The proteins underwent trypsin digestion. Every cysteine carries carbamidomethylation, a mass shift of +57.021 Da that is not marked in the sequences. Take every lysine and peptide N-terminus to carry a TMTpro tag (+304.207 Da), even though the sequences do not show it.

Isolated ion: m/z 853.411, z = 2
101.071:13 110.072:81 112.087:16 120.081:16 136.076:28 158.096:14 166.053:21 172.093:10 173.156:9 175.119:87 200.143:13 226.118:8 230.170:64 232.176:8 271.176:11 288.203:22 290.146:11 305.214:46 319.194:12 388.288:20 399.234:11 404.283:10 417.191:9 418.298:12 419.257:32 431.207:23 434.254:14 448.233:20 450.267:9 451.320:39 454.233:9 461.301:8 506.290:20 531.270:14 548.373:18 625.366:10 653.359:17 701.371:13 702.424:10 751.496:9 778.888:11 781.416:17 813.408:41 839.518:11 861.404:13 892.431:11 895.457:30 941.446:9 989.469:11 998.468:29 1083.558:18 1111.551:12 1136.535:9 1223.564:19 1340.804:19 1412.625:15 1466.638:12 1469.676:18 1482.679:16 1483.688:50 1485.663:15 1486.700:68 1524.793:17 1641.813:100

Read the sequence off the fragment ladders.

Since the precursor at m/z 853.411 has charge 2+, its neutral mass is 1704.807 Da.

y ladder as read from the C-terminus, with water plus a proton (19.018) as the base:
y1 175.119: +156.101 = R
y2 288.203: +113.084 = L/I
y3 448.233: +160.030 = C(+57.02)
Gap between the last y ion and the whole peptide (MH+): 1257.58 = a stretch that the mass alone does not identify

The b ladder begins at 1.007 (a proton) and is read from the N-terminus:
b1 419.257: +418.250 = N with the terminal +304.21
b2 506.290: +87.033 = S
b3 653.359: +147.069 = F
b4 781.416: +128.057 = Q
b5 941.446: +160.030 = C(+57.02)
b6 998.468: +57.022 = G
b7 1111.551: +113.083 = L/I

Between the cleavages of b 1111.551 and y 448.233, by the precursor mass: 147.04 = M(+15.99)

Match: NSFQCGIM[Oxidation]CLR, calculated mass 1704.807 Da. Telling L from I takes more than these masses.

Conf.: 99%
Peak identities:
ion	m/z
y1	175.119
y2	288.203
y3	448.233
b1	419.257
b2	506.290
b3	653.359
b4	781.416
b5	941.446
b6	998.468
b7	1111.551
y2-NH3	271.176
y3-NH3	431.207
y4-CH4SO	531.270
y7-CH4SO	861.404
y8-CH4SO	989.469
y9-CH4SO	1136.535
y10-CH4SO	1223.564
a3	625.366
a7	1083.558
immonium Q	101.071
immonium R-NH3	112.087
immonium F	120.081
tag ion	305.214